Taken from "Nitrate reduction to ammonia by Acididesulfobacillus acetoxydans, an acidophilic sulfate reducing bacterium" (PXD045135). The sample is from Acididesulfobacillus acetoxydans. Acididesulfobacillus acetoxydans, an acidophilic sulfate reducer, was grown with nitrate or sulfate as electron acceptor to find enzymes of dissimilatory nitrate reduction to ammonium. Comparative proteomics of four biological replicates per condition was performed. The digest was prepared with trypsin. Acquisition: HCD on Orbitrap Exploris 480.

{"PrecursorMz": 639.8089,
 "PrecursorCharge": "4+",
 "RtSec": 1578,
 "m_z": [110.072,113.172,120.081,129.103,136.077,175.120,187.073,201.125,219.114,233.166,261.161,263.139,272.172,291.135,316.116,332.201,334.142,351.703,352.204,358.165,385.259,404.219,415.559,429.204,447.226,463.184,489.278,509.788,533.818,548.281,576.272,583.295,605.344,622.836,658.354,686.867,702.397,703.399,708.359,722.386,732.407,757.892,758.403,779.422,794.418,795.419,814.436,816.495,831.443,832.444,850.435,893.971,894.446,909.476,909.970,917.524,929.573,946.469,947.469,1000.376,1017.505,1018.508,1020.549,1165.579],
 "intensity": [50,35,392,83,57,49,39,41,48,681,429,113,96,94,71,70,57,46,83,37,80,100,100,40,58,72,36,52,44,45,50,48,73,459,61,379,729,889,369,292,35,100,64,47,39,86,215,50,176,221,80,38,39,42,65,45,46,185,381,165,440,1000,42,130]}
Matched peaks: 175.120 -> y1+ +R | 489.278 -> y4+ +SNL | 732.407 -> y6+ +KD | 917.524 -> y8+ +GK | 509.788 -> y9++ +T | 622.836 -> y11++ +PE | 415.559 -> y11+++ | 658.354 -> y12++ +A | 686.867 -> y13++ +G | 722.386 -> y14++ +A | 1000.376 -> b8+
Putative IDs:
#1 WGPNWEDDLAGAPETGKKDSNLR: fairly confident, 90%
Modifications: none; Theoretical neutral mass: 2555.2041 Da; Matched intensity: 16%; Backbone bonds with an ion: 10 of 22; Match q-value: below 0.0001; Protein: Nitrate reductase (DEACI_1356, A0A8S0VWC2); Residues the ladder does not order: W1-D8, P13-E14, G16-K17, K18-D19, S20-L22
Probably mixed in: LFADEPGYLPR (2+, m/z 639.33): 261.161 -> b2+ | 272.172 -> y2+ | 332.201 -> b3+ | 385.259 -> y3+ | 447.226 -> b4+ | 576.272 -> b5+ | 605.344 -> y5+ | 702.397 -> y6+ | 831.443 -> y7+ | 946.469 -> y8+ | 1017.505 -> y9+